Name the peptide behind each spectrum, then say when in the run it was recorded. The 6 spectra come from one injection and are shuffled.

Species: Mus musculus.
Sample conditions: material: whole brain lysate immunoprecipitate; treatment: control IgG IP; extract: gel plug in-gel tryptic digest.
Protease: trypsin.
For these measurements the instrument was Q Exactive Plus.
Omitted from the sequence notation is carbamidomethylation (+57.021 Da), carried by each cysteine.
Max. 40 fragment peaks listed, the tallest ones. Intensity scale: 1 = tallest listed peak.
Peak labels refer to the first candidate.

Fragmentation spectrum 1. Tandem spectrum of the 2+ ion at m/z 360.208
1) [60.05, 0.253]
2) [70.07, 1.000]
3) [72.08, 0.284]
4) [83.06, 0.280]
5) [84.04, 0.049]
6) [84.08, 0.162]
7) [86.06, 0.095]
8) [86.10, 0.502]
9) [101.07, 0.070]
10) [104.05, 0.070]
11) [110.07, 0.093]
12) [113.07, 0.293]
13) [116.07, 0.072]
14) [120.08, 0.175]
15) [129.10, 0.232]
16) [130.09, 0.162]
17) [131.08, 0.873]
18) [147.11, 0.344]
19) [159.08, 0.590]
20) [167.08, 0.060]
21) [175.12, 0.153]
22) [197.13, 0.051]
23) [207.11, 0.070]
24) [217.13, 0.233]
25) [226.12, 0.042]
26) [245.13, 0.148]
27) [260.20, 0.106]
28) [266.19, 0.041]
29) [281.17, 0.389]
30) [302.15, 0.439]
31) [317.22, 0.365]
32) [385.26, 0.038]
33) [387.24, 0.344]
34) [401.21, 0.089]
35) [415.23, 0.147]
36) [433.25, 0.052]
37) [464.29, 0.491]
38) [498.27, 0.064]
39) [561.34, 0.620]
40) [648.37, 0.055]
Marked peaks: 147.11 is y1; 260.20 is y2; 317.22 is y3; 464.29 is y4; 561.34 is y5; 281.17 is y5^2; 648.37 is y6; 159.08 is b2; 129.10 is y1-H2O; 130.09 is y1-NH3; 131.08 is a2; 217.13 is int. PF-CO; 245.13 is int. PF; 302.15 is int. PFG; 415.23 is int. PFGI; 60.05 is immonium S; 70.07 is immonium P; 84.08 is immonium K-NH3; 86.10 is immonium L/I; 120.08 is immonium F
First choice: ASPFGIK (prob. 99%)
Recorded at 64.0 min

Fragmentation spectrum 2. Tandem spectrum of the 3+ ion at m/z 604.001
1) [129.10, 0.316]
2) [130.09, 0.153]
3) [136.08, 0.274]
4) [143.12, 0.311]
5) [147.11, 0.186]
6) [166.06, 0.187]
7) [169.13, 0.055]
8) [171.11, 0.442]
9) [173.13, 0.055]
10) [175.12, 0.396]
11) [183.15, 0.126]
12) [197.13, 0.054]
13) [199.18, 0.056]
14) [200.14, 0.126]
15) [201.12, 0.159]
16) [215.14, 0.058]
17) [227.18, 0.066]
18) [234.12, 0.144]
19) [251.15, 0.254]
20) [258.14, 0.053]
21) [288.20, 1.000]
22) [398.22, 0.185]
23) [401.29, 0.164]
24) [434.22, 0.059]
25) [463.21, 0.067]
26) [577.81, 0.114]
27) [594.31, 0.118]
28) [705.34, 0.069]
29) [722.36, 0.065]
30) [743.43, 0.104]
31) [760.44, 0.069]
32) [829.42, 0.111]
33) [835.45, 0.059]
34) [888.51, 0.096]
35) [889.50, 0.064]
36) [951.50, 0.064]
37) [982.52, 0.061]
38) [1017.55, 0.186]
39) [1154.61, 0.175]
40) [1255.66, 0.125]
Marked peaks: 175.12 is y1; 288.20 is y2; 401.29 is y3; 760.44 is y6; 888.51 is y7; 1017.55 is y8; 1154.61 is y9; 577.81 is y9^2; 1255.66 is y10; 171.11 is b2; 143.12 is a2; 197.13 is int. TL-H2O; 199.18 is int. LL-CO; 215.14 is int. TL; 227.18 is int. LL
First choice: VAVATLTHEQMIDLLR (prob. 99%)
Probably co-isolated: AKLDENSAFLQFNWK/3 at m/z 604.31, with 147.11 is y1; 200.14 is b2; 594.31 is y4; 722.36 is y5; 835.45 is y6; 982.52 is y7
Recorded at 131.3 min

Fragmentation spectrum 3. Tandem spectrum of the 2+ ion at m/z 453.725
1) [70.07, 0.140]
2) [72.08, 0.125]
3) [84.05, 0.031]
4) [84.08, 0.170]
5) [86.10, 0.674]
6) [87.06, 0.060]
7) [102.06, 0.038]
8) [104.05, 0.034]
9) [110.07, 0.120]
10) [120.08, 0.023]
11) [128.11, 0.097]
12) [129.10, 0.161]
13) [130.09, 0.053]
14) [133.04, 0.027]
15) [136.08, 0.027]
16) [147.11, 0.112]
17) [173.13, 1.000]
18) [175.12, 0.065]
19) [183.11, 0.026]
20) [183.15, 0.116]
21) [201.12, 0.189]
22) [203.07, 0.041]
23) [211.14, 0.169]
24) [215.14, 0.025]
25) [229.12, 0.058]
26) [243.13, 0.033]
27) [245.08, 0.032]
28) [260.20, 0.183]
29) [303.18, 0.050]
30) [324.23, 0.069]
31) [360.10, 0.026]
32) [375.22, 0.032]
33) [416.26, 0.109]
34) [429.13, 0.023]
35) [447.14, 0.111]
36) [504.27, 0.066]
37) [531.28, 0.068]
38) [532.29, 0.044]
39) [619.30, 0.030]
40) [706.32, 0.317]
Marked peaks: 147.11 is y1; 260.20 is y2; 375.22 is y3; 504.27 is y4; 619.30 is y5; 706.32 is y6; 201.12 is b2; 129.10 is y1-H2O; 130.09 is y1-NH3; 183.11 is b2-H2O; 173.13 is a2; 203.07 is int. SD; 229.12 is int. DL; 245.08 is int. DE; 360.10 is int. DED; 447.14 is int. SDED; 84.05 is immonium E-H2O; 84.08 is immonium K-NH3; 86.10 is immonium L/I; 102.06 is immonium E
First choice: SLSDEDLK (prob. 98%)
Recorded at 42.5 min

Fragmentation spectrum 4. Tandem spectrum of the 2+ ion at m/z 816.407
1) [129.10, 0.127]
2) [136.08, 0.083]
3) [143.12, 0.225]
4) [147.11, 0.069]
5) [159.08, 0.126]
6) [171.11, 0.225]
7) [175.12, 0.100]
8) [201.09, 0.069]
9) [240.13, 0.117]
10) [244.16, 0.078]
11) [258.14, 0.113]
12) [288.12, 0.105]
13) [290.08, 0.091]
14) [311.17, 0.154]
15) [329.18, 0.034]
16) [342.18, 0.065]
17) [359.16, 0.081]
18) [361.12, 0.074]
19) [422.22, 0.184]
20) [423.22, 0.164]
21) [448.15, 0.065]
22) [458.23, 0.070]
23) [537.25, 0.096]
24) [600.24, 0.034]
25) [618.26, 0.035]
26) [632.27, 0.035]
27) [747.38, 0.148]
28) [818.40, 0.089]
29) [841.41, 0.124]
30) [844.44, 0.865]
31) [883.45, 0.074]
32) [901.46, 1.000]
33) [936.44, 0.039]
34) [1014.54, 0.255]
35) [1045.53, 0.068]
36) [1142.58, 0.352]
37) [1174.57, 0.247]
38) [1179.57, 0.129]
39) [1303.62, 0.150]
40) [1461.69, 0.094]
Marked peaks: 147.11 is y1; 422.22 is y4; 537.25 is y5; 747.38 is y7; 844.44 is y8; 901.46 is y9; 1014.54 is y10; 1174.57 is y11; 1303.62 is y12; 1461.69 is y14; 171.11 is b2; 258.14 is b3; 329.18 is b4; 458.23 is b5; 618.26 is b6; 129.10 is y1-H2O; 883.45 is y9-H2O; 240.13 is b3-H2O; 311.17 is b4-H2O; 600.24 is b6-H2O; 143.12 is a2; 159.08 is int. SA; 201.09 is int. AE; 288.12 is int. SAE; 290.08 is int. EC; 361.12 is int. AEC; 423.22 is int. PPLD; 448.15 is int. SAEC
First choice: AVSAECLGPPLDSSTK (prob. 90%)
Recorded at 80.7 min

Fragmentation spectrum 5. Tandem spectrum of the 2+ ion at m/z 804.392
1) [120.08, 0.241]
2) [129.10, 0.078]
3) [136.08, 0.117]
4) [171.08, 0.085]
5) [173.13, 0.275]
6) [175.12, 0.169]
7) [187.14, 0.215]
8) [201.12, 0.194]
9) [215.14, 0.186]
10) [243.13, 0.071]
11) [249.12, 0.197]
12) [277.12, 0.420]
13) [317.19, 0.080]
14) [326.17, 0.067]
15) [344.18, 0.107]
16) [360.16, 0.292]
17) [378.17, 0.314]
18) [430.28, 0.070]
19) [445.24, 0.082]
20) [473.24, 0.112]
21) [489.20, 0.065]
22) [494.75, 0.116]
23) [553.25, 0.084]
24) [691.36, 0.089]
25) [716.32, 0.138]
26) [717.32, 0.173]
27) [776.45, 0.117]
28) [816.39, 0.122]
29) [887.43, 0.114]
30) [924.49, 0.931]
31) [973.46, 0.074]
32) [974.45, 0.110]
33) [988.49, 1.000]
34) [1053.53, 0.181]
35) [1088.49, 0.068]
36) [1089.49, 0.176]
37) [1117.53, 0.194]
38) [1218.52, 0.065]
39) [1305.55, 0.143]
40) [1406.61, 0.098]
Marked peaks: 175.12 is y1; 317.19 is y3; 430.28 is y4; 988.49 is y9; 494.75 is y9^2; 1117.53 is y10; 277.12 is b2; 378.17 is b3; 924.49 is y9-CH4SO; 1053.53 is y10-CH4SO; 360.16 is b3-H2O; 473.24 is b4-H2O; 249.12 is a2; 187.14 is int. TL-CO; 215.14 is int. TL; 243.13 is int. LE; 326.17 is int. ETL-H2O; 344.18 is int. ETL; 120.08 is immonium F
First choice: FETLEPEM[Oxidation]NALAAR (prob. 99%)
Recorded at 91.2 min

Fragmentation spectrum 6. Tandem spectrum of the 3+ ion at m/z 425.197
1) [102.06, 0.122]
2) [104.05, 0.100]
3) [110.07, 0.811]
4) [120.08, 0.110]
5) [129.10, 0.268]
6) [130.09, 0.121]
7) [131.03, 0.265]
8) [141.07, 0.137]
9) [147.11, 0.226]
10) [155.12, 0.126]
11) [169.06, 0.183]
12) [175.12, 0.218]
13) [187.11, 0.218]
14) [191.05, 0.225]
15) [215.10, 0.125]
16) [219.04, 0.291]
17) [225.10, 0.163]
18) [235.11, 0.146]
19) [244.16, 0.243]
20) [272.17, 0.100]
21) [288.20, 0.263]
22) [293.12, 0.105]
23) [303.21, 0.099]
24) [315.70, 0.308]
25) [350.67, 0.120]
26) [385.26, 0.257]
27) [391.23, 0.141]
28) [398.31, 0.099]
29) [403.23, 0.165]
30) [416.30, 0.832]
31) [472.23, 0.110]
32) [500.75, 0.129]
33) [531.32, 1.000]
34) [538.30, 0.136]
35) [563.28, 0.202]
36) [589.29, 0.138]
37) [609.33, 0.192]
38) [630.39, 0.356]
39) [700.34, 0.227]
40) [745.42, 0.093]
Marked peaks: 147.11 is y1; 244.16 is y2; 391.23 is y3; 563.28 is y5; 700.34 is y6; 350.67 is y6^2; 472.23 is y9^2; 500.75 is y10^2; 129.10 is y1-H2O; 130.09 is y1-NH3; 169.06 is b2-H2O; 102.06 is a1; 110.07 is immonium H; 120.08 is immonium F
First choice: EGSGGSVHGDFPK (prob. 99%)
Recorded at 37.4 min